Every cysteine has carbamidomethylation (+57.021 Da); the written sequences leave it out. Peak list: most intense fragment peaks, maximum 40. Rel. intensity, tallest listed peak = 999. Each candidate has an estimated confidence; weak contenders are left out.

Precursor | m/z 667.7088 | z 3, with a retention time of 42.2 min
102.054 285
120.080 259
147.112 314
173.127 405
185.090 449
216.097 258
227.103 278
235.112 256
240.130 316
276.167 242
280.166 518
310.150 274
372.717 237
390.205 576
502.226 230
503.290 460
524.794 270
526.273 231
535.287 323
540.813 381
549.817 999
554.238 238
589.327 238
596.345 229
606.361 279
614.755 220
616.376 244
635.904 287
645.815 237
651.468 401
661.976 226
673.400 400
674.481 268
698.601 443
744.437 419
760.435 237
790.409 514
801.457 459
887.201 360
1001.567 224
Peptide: VSVFQTQLPSLGAGLLQSR
Match confidence: secure, 99%
Close rivals: nothing close
Modifications: none
Calculated monoisotopic mass: 2000.1055 Da
Matched intensity: 46%
Bond coverage: 9 of 18
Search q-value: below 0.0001
Protein match: Protein transport protein Sec24B (SEC24B, O95487)
Protein's organism: Homo sapiens
Neutral mass: 2000.105 Da
Residues the ladder does not order: V1-Q7, S10-L11, Q17-R19
Annotated peaks:
m/z 120.080: imm. F
m/z 185.090: internal-PS
m/z 216.097: internal-QS
m/z 372.717: y7²⁺
m/z 390.205: y3
m/z 503.290: y4
m/z 540.813: y11-H2O²⁺
m/z 549.817: y11²⁺
m/z 606.361: y12²⁺
m/z 616.376: y5
m/z 673.400: y6
m/z 744.437: y7
m/z 790.409: b7
m/z 801.457: y8
m/z 1001.567: y10

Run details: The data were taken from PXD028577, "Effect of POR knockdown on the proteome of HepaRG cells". The sample originates from Homo sapiens. Conditions of this sample: strain: HepaRG; material: differentiated HepaRG cells. Digestion was done with trypsin. Mass spectrometer: 6550 iFunnel Q-TOF LC/MS.